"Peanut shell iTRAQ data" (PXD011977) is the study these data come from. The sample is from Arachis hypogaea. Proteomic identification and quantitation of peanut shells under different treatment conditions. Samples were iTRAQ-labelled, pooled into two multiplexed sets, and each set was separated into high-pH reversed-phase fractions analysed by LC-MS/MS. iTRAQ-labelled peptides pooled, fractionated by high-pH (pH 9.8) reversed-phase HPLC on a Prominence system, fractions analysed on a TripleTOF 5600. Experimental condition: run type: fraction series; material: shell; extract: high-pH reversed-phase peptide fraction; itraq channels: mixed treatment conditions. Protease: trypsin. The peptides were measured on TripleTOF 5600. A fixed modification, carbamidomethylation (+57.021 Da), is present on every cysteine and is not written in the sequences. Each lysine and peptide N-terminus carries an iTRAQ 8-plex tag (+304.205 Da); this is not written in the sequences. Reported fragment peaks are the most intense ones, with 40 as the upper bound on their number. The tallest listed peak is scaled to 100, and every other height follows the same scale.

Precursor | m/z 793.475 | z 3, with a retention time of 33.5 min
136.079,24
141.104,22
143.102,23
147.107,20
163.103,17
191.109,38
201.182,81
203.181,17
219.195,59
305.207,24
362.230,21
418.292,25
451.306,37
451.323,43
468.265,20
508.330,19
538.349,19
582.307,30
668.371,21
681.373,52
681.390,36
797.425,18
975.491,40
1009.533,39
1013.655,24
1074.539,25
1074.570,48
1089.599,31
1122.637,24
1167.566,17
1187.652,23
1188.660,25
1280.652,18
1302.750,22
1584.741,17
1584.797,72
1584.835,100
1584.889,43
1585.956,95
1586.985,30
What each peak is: 451.323 -> y1, 1013.655 -> b3, 136.079 -> imm Y
Candidates, best first:
* YLKPAVAGFLMQK - tentative